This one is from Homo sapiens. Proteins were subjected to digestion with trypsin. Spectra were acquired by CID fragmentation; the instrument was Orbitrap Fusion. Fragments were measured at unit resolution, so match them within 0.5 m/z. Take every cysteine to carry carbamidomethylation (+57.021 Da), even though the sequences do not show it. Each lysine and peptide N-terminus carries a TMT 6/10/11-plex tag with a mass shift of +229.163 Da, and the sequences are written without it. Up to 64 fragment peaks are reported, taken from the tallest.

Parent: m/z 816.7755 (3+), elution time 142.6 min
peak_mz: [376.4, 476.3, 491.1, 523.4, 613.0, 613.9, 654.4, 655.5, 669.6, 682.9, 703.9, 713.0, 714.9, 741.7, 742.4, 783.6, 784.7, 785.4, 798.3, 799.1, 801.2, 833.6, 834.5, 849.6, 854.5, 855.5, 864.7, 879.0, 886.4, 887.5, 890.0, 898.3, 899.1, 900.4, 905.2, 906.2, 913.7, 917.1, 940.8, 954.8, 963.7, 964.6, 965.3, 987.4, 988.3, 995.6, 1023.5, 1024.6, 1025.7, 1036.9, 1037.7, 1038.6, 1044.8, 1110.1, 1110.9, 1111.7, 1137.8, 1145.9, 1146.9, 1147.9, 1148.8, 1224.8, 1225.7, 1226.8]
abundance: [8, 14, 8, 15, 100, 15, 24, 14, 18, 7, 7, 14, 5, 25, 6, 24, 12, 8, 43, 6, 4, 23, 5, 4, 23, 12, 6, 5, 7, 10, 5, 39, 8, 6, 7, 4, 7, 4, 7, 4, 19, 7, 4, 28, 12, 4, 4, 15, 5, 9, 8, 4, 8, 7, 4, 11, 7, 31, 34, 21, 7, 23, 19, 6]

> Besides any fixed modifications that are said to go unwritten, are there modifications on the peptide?
No, there is none to report.

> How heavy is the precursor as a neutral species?
Neutral mass: 2447.305 Da; formula: (m/z − 1.00728) × 3.

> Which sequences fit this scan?
MDFKEDLSGIAEMFK
Match probability: 99%

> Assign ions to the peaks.
376.4 y1 | 523.4 y2 | 654.4 y3 | 783.6 y4 | 854.5 y5 | 1024.6 y7 | 1111.7 y8 | 913.7 y12^2 | 987.4 y13^2 | 1044.8 y14^2 | 476.3 b2 | 491.1 b4^2 | 669.6 b7^2 | 713.0 b8^2 | 741.7 b9^2 | 798.3 b10^2 | 833.6 b11^2 | 898.3 b12^2 | 613.0 y9^2 or b6^2 | 963.7 b13^2 or b4-17 | 1224.8 y9 or b6 | 655.5 y3 M+1 | 784.7 y4 M+1 | 855.5 y5 M+1 | 1025.7 y7 M+1

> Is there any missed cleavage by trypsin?
1, namely after K4.

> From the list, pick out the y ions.
y1, y2, y3, y4, y5, y7, y8, y12, y13 and y14.

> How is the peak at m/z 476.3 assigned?
m/z 476.3 is due to b2, that is, the first 2 residues (MD), charge 1+.